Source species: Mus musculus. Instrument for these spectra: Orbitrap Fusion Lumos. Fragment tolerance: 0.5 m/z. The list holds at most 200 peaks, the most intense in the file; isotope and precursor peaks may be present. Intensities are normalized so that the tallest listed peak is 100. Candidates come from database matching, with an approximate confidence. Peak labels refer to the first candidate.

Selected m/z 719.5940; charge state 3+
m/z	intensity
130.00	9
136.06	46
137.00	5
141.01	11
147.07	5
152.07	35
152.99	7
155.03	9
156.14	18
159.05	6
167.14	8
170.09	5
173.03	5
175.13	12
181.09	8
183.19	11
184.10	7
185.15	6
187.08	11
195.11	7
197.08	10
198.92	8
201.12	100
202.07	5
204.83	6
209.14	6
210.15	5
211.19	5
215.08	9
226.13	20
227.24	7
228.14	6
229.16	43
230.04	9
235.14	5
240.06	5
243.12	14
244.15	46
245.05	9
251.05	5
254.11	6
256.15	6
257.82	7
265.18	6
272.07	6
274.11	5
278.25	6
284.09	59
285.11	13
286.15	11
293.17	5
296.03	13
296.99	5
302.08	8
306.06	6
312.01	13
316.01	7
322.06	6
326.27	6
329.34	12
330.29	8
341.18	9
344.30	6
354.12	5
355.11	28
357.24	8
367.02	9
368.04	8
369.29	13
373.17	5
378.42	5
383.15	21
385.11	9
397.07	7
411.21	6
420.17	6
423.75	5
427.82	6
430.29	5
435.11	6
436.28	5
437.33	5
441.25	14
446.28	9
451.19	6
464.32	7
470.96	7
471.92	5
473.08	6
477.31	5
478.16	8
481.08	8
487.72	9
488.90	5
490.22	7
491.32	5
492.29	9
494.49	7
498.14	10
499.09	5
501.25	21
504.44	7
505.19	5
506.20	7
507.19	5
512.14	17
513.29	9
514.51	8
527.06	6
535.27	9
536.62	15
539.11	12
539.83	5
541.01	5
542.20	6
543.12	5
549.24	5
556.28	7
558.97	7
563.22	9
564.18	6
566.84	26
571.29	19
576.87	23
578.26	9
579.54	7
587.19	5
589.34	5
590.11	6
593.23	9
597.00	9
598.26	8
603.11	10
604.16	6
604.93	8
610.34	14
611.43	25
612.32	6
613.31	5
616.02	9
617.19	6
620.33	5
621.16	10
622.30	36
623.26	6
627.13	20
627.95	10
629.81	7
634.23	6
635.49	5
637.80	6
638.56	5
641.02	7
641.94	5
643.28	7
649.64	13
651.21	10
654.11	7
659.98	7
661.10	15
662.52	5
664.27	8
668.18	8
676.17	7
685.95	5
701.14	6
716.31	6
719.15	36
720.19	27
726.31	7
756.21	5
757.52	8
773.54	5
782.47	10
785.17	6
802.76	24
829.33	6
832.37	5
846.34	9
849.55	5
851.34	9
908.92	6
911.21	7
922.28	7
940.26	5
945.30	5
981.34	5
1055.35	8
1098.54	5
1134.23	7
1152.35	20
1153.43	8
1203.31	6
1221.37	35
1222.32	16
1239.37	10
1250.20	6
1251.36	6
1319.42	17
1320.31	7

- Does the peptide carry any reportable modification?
  Affirmative: phosphorylation on S9 and phosphorylation on S11.

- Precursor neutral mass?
  Take the m/z, subtract 1.00728, multiply what remains by 3, and you get 2155.760 Da.

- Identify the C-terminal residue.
  It is arginine (R).

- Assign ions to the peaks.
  [(201.12, "a2"), (229.16, "b2"), (802.76, "y14-H3PO4(2+)"), (627.13, "y5"), (512.14, "y4 or b5"), (661.10, "y10(2+)"), (441.25, "y3"), (312.01, "y2"), (175.13, "y1"), (627.95, "y5 isotope"), (1055.35, "y9-H3PO4"), (940.26, "y8-H3PO4"), (756.21, "y6")]

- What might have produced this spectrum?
    DLEPGEVPS[+79.9663]DS[+79.9663]DEDAEHR - almost certain, 99%

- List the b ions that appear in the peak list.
  b2.